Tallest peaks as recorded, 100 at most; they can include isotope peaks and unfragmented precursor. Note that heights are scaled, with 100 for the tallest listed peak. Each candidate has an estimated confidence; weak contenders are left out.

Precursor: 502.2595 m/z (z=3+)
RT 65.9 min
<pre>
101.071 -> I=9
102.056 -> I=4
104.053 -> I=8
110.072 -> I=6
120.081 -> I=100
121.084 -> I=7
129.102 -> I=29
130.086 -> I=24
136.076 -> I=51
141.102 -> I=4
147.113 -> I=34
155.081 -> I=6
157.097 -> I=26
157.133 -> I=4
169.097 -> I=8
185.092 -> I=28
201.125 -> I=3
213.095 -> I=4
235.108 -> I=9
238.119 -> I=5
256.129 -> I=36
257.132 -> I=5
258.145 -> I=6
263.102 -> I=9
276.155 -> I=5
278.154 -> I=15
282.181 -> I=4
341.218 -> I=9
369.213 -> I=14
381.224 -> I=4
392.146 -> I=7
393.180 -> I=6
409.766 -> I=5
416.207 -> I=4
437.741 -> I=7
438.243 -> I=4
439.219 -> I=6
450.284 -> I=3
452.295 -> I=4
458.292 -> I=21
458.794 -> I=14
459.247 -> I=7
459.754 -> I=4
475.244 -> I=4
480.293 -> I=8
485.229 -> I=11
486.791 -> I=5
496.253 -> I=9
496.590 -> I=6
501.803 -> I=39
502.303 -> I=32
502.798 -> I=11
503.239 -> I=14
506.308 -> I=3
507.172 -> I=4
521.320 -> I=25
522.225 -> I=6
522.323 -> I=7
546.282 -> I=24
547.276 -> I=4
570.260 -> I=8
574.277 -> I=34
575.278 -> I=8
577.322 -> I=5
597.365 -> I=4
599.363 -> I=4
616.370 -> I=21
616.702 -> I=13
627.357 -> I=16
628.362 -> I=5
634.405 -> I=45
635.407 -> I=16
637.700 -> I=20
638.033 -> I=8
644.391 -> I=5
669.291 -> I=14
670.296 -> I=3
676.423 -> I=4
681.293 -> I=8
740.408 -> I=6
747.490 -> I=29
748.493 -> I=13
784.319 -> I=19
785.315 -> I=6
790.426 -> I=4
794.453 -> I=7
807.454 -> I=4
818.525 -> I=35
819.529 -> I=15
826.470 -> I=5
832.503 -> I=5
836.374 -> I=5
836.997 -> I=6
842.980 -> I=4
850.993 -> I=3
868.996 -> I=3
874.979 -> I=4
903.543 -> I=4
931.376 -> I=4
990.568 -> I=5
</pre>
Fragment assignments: y1 (147.113) | y2 (276.155) | y3 (439.219) | y4 (570.260) | b5 (644.391) | b6 (807.454) | y1-H2O (129.102) | y1-NH3 (130.086) | y2-H2O (258.145) | y5-NH3 (681.293) | b3-NH3 (381.224) | b4-NH3 (480.293) | b5-NH3 (627.357) | b6-NH3 (790.426) | a1 (101.071) | p-H2O+++ (496.253) | immonium E (102.056) | immonium M (104.053) | immonium F (120.081) | immonium Y (136.076) | immonium F isotope (121.084) | p-H2O+++ isotope (496.590) | b5-NH3 isotope (628.362)
Top hit: QLRVFYQMYEK [very strong]
Modified residues: none
Precursor error: +1.5 ppm
Share of listed intensity explained: 30%
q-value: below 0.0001
Protein match: Isoleucine--tRNA ligase, mitochondrial (Iars2, Q8BIJ6)
Position in protein: 223-233
Organism: Mus musculus
Order not shown by the fragments: Q1-F5

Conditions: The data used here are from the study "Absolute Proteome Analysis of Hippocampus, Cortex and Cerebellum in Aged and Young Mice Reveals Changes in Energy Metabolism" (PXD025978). The sample material stems from Mus musculus. Conditions of this sample: strain: C57BL/10J; extract: SDS lysate, MED FASP LysC and trypsin digest. Peptides were generated by digestion with trypsin. Fragmentation: HCD; instrument: Q Exactive HF.